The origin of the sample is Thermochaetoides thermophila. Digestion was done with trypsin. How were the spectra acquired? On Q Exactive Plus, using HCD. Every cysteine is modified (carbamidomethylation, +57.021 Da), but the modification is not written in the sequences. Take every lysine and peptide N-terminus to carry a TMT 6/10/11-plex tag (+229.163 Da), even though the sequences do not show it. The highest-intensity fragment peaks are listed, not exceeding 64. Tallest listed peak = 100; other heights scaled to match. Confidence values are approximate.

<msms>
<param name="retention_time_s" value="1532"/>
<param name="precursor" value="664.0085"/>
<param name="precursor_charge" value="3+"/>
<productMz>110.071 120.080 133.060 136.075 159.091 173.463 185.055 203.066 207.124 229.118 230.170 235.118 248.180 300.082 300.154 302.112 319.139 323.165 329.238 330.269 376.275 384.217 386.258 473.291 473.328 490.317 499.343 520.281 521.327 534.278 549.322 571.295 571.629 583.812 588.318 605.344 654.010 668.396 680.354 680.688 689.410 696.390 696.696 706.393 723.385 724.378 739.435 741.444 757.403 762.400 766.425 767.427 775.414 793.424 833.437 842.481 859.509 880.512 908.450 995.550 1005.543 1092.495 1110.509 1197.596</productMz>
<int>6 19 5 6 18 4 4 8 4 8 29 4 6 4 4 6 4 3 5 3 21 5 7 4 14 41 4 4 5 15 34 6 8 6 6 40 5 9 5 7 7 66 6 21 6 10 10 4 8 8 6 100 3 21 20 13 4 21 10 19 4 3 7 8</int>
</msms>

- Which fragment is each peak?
  120.080 → imm F
136.075 → imm Y
185.055 → internal-DS-H2O
203.066 → internal-DS
229.118 → internal-LD
230.170 → intact tag
300.154 → internal-ALD
329.238 → b1
376.275 → y1
386.258 → b2
473.291 → y2-NH3
490.317 → y2
521.327 → a3
549.322 → b3
588.318 → y3-NH3
605.344 → y3
668.396 → a4
696.390 → b4
706.393 → y4
739.435 → a5
767.427 → b5
775.414 → y5-H2O
793.424 → y5
880.512 → b6
908.450 → y6
1092.495 → y8-H2O
1110.509 → y8
1197.596 → b9

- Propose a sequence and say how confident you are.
  1. VGYFALDSDSTDNK | 0.99

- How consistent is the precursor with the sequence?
  Against the calculated m/z of 664.0105, the error is -3.0 ppm.

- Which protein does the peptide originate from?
  glutamine--tRNA ligase (CTHT_0030930, G0S470, Chaetomium thermophilum), residues 626 to 639.